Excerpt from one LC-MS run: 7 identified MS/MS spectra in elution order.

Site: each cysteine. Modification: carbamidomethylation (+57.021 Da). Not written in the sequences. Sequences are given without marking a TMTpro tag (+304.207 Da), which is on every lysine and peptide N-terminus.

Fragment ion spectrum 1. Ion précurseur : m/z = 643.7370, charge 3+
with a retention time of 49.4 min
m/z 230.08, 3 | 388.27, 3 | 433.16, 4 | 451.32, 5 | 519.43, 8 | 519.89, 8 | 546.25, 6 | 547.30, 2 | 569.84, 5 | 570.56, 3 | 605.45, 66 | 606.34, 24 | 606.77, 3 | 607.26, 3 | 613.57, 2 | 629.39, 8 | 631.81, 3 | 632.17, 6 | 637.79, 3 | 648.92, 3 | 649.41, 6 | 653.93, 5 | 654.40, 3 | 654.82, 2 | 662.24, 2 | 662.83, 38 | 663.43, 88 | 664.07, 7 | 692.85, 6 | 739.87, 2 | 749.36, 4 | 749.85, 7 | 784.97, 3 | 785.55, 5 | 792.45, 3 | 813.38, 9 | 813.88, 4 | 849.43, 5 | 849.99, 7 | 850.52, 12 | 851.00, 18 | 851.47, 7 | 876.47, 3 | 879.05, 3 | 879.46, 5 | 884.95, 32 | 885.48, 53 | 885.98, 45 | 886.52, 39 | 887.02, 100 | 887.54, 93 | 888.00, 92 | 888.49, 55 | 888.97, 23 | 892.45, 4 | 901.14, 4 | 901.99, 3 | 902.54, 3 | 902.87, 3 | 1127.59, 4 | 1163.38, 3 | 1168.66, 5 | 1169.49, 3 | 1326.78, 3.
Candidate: GALTGSTKPGK (0.90)
Protein match: Peptidase S8/S53 domain-containing protein (KY5_5080, A0A291QEW0); Organism: Streptomyces formicae; Observed mass: 1928.189 Da
Assigned peaks: y1 (451.32), y4++ (519.43), b3 (546.25), b3 13C (547.30), y5++ (569.84), y3 (605.45), y3 13C (606.34), y6++ (613.57), b4-H2O (629.39), b8++ (662.83), b7 (892.45)

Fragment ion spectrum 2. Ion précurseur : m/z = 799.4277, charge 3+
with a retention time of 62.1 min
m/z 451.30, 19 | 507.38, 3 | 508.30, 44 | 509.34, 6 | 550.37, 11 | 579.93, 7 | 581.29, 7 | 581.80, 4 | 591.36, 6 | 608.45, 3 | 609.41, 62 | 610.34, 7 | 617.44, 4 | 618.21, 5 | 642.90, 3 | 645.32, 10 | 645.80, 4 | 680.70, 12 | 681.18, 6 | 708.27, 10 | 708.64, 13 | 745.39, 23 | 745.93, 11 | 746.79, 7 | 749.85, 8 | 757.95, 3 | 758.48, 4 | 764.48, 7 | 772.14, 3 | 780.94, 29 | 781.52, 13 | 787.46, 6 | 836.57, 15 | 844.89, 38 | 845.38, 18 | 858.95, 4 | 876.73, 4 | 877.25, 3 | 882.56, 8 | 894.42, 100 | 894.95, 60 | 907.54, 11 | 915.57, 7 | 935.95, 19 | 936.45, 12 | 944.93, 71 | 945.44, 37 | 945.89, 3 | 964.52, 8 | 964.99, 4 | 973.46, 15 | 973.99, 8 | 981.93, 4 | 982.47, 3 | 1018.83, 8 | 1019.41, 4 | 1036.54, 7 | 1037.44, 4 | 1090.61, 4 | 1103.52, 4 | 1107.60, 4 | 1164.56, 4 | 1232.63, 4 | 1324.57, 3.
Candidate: HEETAAFAAGAEAQVTGK (0.99)
Protein match: Pyruvate oxidase [ubiquinone, cytochrome] (KY5_6387, A0A291QIY2); Organism: Streptomyces formicae; Observed mass: 2395.261 Da
Assigned peaks: y1 (451.30), y2 (508.30), y2 13C (509.34), b8++ (581.29), y3-H2O (591.36), y3 (609.41), y3 13C (610.34), b11++ (680.70), y4 (708.64), b12++ (745.39), b13++ (780.94), y5 (836.57), b14++ (844.89), b15++ (894.42), y6 (907.54), b16-H2O++ (935.95), b16++ (944.93), b17-H2O++ (964.52), b17++ (973.46), y7 (1036.54), y7 13C (1037.44), y8 (1107.60), y9 (1164.56), b9 (1232.63)

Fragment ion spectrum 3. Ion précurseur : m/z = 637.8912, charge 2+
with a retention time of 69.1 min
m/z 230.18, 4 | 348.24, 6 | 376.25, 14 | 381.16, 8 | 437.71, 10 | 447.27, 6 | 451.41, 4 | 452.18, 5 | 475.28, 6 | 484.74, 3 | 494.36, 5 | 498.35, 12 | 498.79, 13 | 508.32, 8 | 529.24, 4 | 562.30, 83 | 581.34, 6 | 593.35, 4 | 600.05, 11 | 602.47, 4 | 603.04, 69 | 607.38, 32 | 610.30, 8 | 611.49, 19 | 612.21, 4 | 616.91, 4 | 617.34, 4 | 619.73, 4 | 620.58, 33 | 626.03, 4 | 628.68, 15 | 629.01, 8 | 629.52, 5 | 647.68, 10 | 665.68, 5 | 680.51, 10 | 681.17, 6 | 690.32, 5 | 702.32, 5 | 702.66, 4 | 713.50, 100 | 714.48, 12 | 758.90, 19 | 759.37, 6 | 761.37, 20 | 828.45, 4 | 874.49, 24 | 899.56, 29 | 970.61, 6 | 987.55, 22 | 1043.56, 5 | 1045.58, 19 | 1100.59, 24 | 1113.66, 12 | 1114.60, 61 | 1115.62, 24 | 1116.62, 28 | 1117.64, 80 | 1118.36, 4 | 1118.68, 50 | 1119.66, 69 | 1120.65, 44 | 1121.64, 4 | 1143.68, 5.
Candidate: AADGAALLIR (0.99)
Protein match: Uncharacterized protein (KY5_4970, A0A291QEJ6); Organism: Streptomyces formicae; Observed mass: 1273.768 Da
Assigned peaks: a1 (348.24), b1 (376.25), b2 (447.27), b3 (562.30), precursor-H2O++ (628.68), b5 (690.32), y7 (713.50), y7 13C (714.48), b6 (761.37), y8 (828.45), b7 (874.49), y9 (899.56), b8 (987.55), b9 (1100.59)

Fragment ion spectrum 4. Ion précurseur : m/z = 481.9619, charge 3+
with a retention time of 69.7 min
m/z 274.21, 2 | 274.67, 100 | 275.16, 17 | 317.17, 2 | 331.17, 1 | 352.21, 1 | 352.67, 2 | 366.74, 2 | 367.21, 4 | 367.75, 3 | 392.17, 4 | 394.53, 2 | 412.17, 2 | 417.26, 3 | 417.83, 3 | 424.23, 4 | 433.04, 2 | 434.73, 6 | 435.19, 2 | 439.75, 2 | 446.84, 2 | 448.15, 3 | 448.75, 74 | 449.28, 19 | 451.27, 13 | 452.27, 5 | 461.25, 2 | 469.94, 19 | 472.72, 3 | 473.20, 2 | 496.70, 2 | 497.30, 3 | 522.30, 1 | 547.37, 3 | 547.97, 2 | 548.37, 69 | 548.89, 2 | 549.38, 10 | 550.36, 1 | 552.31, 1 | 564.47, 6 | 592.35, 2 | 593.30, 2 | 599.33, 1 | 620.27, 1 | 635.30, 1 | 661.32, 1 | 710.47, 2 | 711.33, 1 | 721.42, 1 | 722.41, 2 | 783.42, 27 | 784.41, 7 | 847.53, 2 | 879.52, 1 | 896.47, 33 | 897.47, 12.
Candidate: SIYDIPK (0.99)
Protein match: CTP synthase (pyrG, A0A291Q5H8); Organism: Streptomyces formicae; Observed mass: 1442.864 Da
Assigned peaks: y2++ (274.67), b1 (392.17), b5-H2O++ (439.75), b5++ (448.75), y1 (451.27), y1 13C (452.27), b6++ (497.30), y2 (548.37), b4 (783.42), b4 13C (784.41), b5 (896.47), b5 13C (897.47)

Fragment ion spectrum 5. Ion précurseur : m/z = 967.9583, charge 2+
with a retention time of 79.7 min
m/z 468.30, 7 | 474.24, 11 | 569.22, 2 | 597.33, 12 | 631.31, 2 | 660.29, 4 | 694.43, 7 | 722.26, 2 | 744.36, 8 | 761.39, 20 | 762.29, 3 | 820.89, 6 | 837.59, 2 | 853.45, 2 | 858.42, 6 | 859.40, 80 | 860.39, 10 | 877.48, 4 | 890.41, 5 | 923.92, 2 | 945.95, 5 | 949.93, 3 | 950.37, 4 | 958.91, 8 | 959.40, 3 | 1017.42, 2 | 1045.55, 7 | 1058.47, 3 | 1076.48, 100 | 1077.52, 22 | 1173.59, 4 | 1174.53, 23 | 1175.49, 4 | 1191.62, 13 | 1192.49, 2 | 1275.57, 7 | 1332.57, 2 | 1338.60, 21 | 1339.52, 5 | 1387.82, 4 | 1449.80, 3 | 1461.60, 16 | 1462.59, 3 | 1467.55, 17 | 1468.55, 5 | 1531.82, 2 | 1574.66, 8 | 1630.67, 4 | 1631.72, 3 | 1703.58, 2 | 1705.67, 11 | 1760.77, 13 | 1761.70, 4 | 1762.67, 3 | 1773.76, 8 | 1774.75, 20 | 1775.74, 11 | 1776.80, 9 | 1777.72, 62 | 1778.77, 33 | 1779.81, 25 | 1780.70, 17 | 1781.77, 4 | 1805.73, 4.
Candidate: YEFDWETGELGER (0.99)
Protein match: Broad-specificity linear acyl-CoA dehydrogenase FadE5 (KY5_4145c, A0A291QCH4); Organism: Streptomyces formicae; Observed mass: 1933.902 Da
Assigned peaks: b1 (468.30), y4 (474.24), a2 (569.22), b2 (597.33), y6 (660.29), b3 (744.36), y7 (761.39), y7 13C (762.29), b4 (859.40), b4 13C (860.39), y8 (890.41), precursor-H2O++ (958.91), a5 (1017.42), b5 (1045.55), y9-H2O (1058.47), y9 (1076.48), y9 13C (1077.52), y10-H2O (1173.59), b6 (1174.53), b6 13C (1175.49), y10 (1191.62), y10 13C (1192.49), b7 (1275.57), b8 (1332.57), y11 (1338.60), y11 13C (1339.52), b9 (1461.60), b9 13C (1462.59), y12 (1467.55), y12 13C (1468.55), b10 (1574.66), b11 (1631.72), b12 (1760.77), b12 13C (1761.70)

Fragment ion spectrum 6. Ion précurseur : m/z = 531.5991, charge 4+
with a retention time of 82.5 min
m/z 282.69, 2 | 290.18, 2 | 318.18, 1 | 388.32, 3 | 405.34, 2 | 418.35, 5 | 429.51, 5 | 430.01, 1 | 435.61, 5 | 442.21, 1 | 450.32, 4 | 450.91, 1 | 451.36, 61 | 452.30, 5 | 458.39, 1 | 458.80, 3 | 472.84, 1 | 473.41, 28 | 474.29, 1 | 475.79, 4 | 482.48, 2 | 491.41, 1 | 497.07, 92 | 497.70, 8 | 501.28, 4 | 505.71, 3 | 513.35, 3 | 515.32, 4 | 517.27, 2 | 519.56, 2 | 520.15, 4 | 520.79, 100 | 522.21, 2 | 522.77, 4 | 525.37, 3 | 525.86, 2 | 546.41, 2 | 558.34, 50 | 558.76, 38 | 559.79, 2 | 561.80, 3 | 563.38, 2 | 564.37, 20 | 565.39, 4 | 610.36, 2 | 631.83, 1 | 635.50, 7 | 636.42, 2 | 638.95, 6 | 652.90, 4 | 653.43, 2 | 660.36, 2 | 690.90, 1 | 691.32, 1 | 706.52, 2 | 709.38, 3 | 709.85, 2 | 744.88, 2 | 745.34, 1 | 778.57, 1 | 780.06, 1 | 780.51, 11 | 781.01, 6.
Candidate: VGGKPASVLAALK (0.99)
Protein match: INTEGRAL MEMBRANE PROTEIN (Rhomboid family) (KY5_6857c, A0A291QKA7); Organism: Streptomyces formicae; Observed mass: 2122.367 Da
Assigned peaks: y1 (451.36), y1 13C (452.30), y2 (564.37), y2 13C (565.39), y3 (635.50), y3 13C (636.42), b8++ (652.90), b11++ (780.51)

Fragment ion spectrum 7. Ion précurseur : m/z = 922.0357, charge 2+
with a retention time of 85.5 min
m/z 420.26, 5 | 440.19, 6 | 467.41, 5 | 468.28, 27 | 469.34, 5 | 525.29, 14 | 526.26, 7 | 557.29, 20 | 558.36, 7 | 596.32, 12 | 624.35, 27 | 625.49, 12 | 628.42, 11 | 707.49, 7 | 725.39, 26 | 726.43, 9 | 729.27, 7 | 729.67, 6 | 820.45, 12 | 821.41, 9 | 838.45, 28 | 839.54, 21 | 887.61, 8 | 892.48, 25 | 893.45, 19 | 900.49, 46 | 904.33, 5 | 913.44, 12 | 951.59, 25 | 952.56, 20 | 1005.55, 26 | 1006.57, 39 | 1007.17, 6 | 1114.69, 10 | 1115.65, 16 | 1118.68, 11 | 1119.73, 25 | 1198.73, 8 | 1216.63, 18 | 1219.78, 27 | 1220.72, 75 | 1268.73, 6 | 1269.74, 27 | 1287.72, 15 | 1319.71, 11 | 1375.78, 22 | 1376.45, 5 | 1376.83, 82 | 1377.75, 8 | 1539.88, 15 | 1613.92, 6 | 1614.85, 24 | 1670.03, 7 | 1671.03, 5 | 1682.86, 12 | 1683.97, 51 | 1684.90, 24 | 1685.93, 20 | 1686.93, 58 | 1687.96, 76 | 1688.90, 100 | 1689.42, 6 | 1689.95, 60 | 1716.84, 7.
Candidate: YGVTILYTAPTAIR (0.99)
Observed mass: 1842.057 Da
Assigned peaks: a1 (440.19), b1 (468.28), b1 13C (469.34), b2 (525.29), y5 (557.29), y5 13C (558.36), a3 (596.32), b3 (624.35), b3 13C (625.49), y6 (628.42), b4-H2O (707.49), b4 (725.39), b4 13C (726.43), y7 (729.27), b5-H2O (820.45), b5 (838.45), y8 (892.48), b6 (951.59), b6 13C (952.56), y9 (1005.55), b7 (1114.69), y10 (1118.68), y11 (1219.78), b9-H2O (1268.73), y13 (1375.78)

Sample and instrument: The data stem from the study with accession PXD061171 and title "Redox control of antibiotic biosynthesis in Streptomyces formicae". Sampled organism(s): Streptomyces formicae. Digestion protease: trypsin. MS2 spectra: CID, acquired on Orbitrap Eclipse. Fragment tolerance: 0.5 m/z.